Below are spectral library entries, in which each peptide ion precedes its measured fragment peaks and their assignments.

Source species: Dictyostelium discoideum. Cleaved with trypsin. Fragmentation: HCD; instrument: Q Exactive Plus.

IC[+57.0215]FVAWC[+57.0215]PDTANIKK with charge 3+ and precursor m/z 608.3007
- mass:129.103; intensity:69.6; label:y(1)-18
- mass:130.065; intensity:45.3
- mass:130.086; intensity:14.1; label:y(1)-17
- mass:131.118; intensity:28.2
- mass:133.043; intensity:44.6; label:immonium C(cam)
- mass:136.076; intensity:34.2
- mass:141.065; intensity:15.8
- mass:147.112; intensity:20.8; label:y(1)
- mass:157.133; intensity:8.0
- mass:159.092; intensity:65.0; label:immonium W
- mass:173.128; intensity:18.0
- mass:175.120; intensity:42.1
- mass:178.053; intensity:40.7
- mass:187.086; intensity:18.9
- mass:201.123; intensity:18.1
- mass:205.064; intensity:36.5
- mass:210.025; intensity:21.9
- mass:219.148; intensity:17.3
- mass:246.127; intensity:18.1; label:a(2)
- mass:246.154; intensity:11.5
- mass:256.093; intensity:15.7
- mass:257.094; intensity:16.9
- mass:258.123; intensity:14.1
- mass:274.122; intensity:83.2; label:b(2)
- mass:280.111; intensity:24.5
- mass:308.107; intensity:29.1
- mass:320.090; intensity:22.5
- mass:385.170; intensity:12.0; label:internal PDTA
- mass:393.225; intensity:13.5
- mass:407.175; intensity:19.1; label:internal C[+57.0215]FV
- mass:421.142; intensity:10.0
- mass:421.191; intensity:21.7; label:b(3)
- mass:422.260; intensity:28.6
- mass:443.753; intensity:20.5; label:y(8)^2
- mass:478.210; intensity:23.4; label:internal C[+57.0215]FVA
- mass:482.191; intensity:8.0
- mass:499.216; intensity:20.5; label:internal PDTAN
- mass:540.291; intensity:58.8
- mass:576.296; intensity:15.5
- mass:591.299; intensity:16.3; label:b(5)
- mass:599.291; intensity:16.7
- mass:599.786; intensity:18.1
- mass:612.300; intensity:15.3; label:internal PDTANI
- mass:623.881; intensity:7.9
- mass:652.327; intensity:19.2; label:y(11)^2
- mass:653.378; intensity:34.9
- mass:674.420; intensity:17.2; label:y(6)
- mass:676.302; intensity:8.3
- mass:701.860; intensity:18.1; label:y(12)^2
- mass:724.412; intensity:48.4
- mass:759.424; intensity:14.1
- mass:759.941; intensity:30.3
- mass:775.395; intensity:100.0; label:y(13)^2
- mass:777.380; intensity:16.5; label:b(6)
- mass:795.454; intensity:32.6
- mass:808.435; intensity:12.1
- mass:855.415; intensity:13.6; label:y(14)^2
- mass:855.916; intensity:21.0; label:y(14)^2 iso1
- mass:886.501; intensity:95.1; label:y(8)
- mass:896.505; intensity:35.6
- mass:1011.526; intensity:8.2
- mass:1043.579; intensity:8.1
- mass:1046.530; intensity:18.1; label:y(9)
- mass:1068.545; intensity:8.3
Posterior probability: 0.90

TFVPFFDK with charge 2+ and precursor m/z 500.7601
- mass:129.103; intensity:7.6; label:y(1)-18
- mass:130.065; intensity:1.1
- mass:130.086; intensity:3.5; label:y(1)-17
- mass:136.075; intensity:3.7
- mass:147.113; intensity:7.8; label:y(1)
- mass:158.096; intensity:2.6
- mass:169.134; intensity:1.2; label:internal VP-28
- mass:176.107; intensity:5.9
- mass:177.102; intensity:4.5
- mass:178.053; intensity:4.6
- mass:197.129; intensity:3.0; label:internal VP
- mass:210.026; intensity:1.3
- mass:217.134; intensity:13.3; label:internal PF-28
- mass:219.150; intensity:1.3
- mass:221.129; intensity:100.0; label:a(2)
- mass:221.151; intensity:1.5
- mass:244.129; intensity:1.1; label:y(2)-18
- mass:245.129; intensity:14.2; label:internal PF
- mass:249.124; intensity:65.8; label:b(2)
- mass:262.140; intensity:8.2; label:y(2)
- mass:267.148; intensity:2.5
- mass:272.046; intensity:6.9
- mass:287.108; intensity:1.1
- mass:297.126; intensity:1.0
- mass:298.062; intensity:1.3
- mass:300.064; intensity:1.2
- mass:310.063; intensity:5.0
- mass:316.061; intensity:2.3
- mass:327.168; intensity:4.1; label:y(5)^2
- mass:328.072; intensity:17.9
- mass:344.198; intensity:1.2; label:internal FVP
- mass:346.170; intensity:2.3
- mass:348.192; intensity:11.0; label:b(3)
- mass:376.705; intensity:2.4; label:y(6)^2
- mass:392.198; intensity:4.8; label:internal PFF
- mass:409.208; intensity:13.3; label:y(3)
- mass:463.269; intensity:1.2
- mass:483.011; intensity:1.2
- mass:483.283; intensity:5.8
- mass:507.225; intensity:8.5; label:internal PFFD
- mass:556.277; intensity:6.0; label:y(4)
- mass:635.324; intensity:2.4; label:y(5)-18
- mass:653.330; intensity:65.1; label:y(5)
- mass:734.390; intensity:1.1; label:y(6)-18
- mass:752.399; intensity:33.6; label:y(6)
- mass:899.460; intensity:1.4; label:y(7)
Posterior probability: 0.99

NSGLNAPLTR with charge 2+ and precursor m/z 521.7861
- mass:129.066; intensity:6.2
- mass:129.102; intensity:16.4
- mass:130.086; intensity:6.1
- mass:133.060; intensity:2.6
- mass:136.075; intensity:5.0
- mass:143.118; intensity:8.4; label:internal GL-28
- mass:147.113; intensity:9.7
- mass:157.061; intensity:14.3
- mass:158.092; intensity:4.6; label:y(1)-17
- mass:169.098; intensity:4.6; label:internal AP
- mass:171.112; intensity:4.5; label:internal GL
- mass:174.088; intensity:27.7; label:a(2)
- mass:175.119; intensity:23.9; label:y(1)
- mass:178.053; intensity:5.1
- mass:183.149; intensity:7.8; label:internal PL-28
- mass:184.072; intensity:12.8; label:b(2)-18
- mass:185.056; intensity:12.7; label:b(2)-17
- mass:185.165; intensity:29.0
- mass:199.180; intensity:4.9
- mass:202.082; intensity:71.1; label:b(2)
- mass:210.025; intensity:2.4
- mass:211.144; intensity:6.4; label:internal PL
- mass:213.160; intensity:17.6
- mass:224.066; intensity:4.7
- mass:227.103; intensity:2.7
- mass:241.093; intensity:7.6; label:b(3)-18
- mass:242.078; intensity:6.4; label:b(3)-17
- mass:246.182; intensity:2.5
- mass:259.104; intensity:38.0; label:b(3)
- mass:259.140; intensity:8.3; label:y(2)-17
- mass:268.129; intensity:2.4
- mass:276.168; intensity:7.7; label:y(2)
- mass:285.157; intensity:5.2; label:internal GLN
- mass:294.182; intensity:2.9; label:internal PLT-18
- mass:299.062; intensity:5.7
- mass:301.060; intensity:5.7
- mass:312.191; intensity:4.8; label:internal PLT
- mass:327.166; intensity:5.9
- mass:344.194; intensity:6.8; label:a(4)
- mass:372.187; intensity:14.1; label:b(4)
- mass:389.251; intensity:7.2; label:y(3)
- mass:414.234; intensity:4.6
- mass:414.728; intensity:11.0
- mass:464.765; intensity:7.1; label:y(9)^2
- mass:469.212; intensity:2.4
- mass:469.279; intensity:10.9; label:y(4)-17
- mass:486.235; intensity:7.1; label:b(5)
- mass:486.303; intensity:80.4; label:y(4)
- mass:504.273; intensity:2.6
- mass:512.782; intensity:18.1; label:p-18^2
- mass:513.277; intensity:18.7; label:p-17^2
- mass:540.243; intensity:8.5; label:b(6)-17
- mass:557.268; intensity:4.8; label:b(6)
- mass:557.342; intensity:40.6; label:y(5)
- mass:643.346; intensity:6.1
- mass:654.359; intensity:9.7; label:y(6)-17
- mass:671.384; intensity:100.0; label:y(6)
- mass:682.348; intensity:2.6
- mass:730.374; intensity:10.2
- mass:767.441; intensity:2.6; label:y(7)-17
- mass:784.472; intensity:16.7; label:y(7)
- mass:829.443; intensity:19.2
- mass:841.490; intensity:62.6; label:y(8)
- mass:938.505; intensity:14.8
Posterior probability: 0.99

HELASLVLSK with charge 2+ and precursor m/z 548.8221
- mass:129.103; intensity:82.3; label:y(1)-18
- mass:130.086; intensity:34.9; label:y(1)-17
- mass:136.076; intensity:90.9
- mass:147.113; intensity:60.0; label:y(1)
- mass:173.128; intensity:14.5; label:internal SL-28
- mass:175.118; intensity:18.1
- mass:178.053; intensity:52.2
- mass:185.165; intensity:13.6
- mass:194.092; intensity:15.6
- mass:199.107; intensity:5.6
- mass:201.123; intensity:14.8; label:internal SL
- mass:207.113; intensity:44.4
- mass:210.025; intensity:22.2
- mass:215.139; intensity:13.8; label:internal EL-28
- mass:216.098; intensity:7.1
- mass:216.134; intensity:18.9; label:y(2)-18
- mass:218.149; intensity:8.8
- mass:220.021; intensity:7.0
- mass:221.103; intensity:14.7
- mass:226.118; intensity:6.4
- mass:234.145; intensity:66.7; label:y(2)
- mass:235.108; intensity:7.4
- mass:235.999; intensity:7.4
- mass:239.114; intensity:38.1; label:a(2)
- mass:240.135; intensity:6.0
- mass:243.134; intensity:7.2; label:internal EL
- mass:249.100; intensity:27.2; label:b(2)-18
- mass:254.010; intensity:14.2
- mass:254.149; intensity:13.6; label:internal LAS-18
- mass:267.109; intensity:100.0; label:b(2)
- mass:272.162; intensity:7.1; label:internal LAS
- mass:285.981; intensity:14.1
- mass:308.997; intensity:6.0
- mass:322.018; intensity:5.6
- mass:327.008; intensity:12.9
- mass:338.014; intensity:64.9
- mass:347.229; intensity:21.6; label:y(3)
- mass:362.181; intensity:27.7; label:b(3)-18
- mass:369.985; intensity:7.0
- mass:380.194; intensity:23.8; label:b(3)
- mass:419.930; intensity:8.0
- mass:446.295; intensity:6.7; label:y(4)
- mass:451.229; intensity:6.7; label:b(4)
- mass:506.261; intensity:7.3
- mass:520.252; intensity:16.0; label:b(5)-18
- mass:531.031; intensity:14.8
- mass:532.020; intensity:31.5
- mass:538.261; intensity:14.2; label:b(5)
- mass:539.821; intensity:5.9; label:p-18^2
- mass:560.341; intensity:7.6
- mass:633.335; intensity:26.3; label:b(6)-18
- mass:645.823; intensity:13.5
- mass:651.346; intensity:30.6; label:b(6)
- mass:710.355; intensity:5.9
- mass:717.452; intensity:16.0; label:y(7)
- mass:746.418; intensity:6.8
- mass:750.418; intensity:42.0; label:b(7)
- mass:774.392; intensity:6.7
- mass:830.534; intensity:49.2; label:y(8)
- mass:860.442; intensity:16.0
- mass:863.497; intensity:8.6; label:b(8)
- mass:873.399; intensity:11.0
- mass:959.577; intensity:20.7; label:y(9)
- mass:960.565; intensity:6.1
Posterior probability: 0.99